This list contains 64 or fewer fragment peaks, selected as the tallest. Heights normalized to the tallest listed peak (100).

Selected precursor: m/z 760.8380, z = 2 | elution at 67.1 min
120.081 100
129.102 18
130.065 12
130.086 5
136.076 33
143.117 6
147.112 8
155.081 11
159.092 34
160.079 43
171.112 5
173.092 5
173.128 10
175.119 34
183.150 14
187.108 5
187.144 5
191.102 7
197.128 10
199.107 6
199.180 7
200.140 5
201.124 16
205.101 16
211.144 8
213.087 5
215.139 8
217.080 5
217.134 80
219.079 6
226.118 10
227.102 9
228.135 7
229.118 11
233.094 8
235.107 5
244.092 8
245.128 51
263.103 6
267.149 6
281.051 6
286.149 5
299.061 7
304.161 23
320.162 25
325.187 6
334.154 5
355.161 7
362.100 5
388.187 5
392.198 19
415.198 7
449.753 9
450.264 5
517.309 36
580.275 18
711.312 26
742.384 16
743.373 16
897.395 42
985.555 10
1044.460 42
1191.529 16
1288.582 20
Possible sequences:
#1 MTPFFWMFEER	near certain
Modifications: none; Chemical formula: C73H97N15O17S2; Precursor error: -0.9 ppm; Matched intensity: 39%; Protein match: NADH dehydrogenase [ubiquinone] iron-sulfur protein 2, mitochondrial (Ndufs2, Q91WD5); Location: 197-207; Species: Mus musculus; Specificity: one end was not made by the enzyme
Peak labels:
- 120.081: F immonium
- 1044.460: y7
- 897.395: y6
- 175.119: y1
- 159.092: W immonium
- 711.312: y5
- 304.161: y2
- 1288.582: y9
- 392.198: int PFF
- 580.275: y4
- 1191.529: y8
- 205.101: a2
- 233.094: b2
- 286.149: y2-H2O

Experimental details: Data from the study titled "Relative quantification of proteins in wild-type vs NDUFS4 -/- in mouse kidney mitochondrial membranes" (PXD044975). Sample from Mus musculus. The sample: material: kidney mitochondrial membranes; genotype: wild type; health: healthy; time: age 4-5 weeks. Peptides were produced with trypsin as the protease. Instrument = Q Exactive HF; fragmentation = HCD.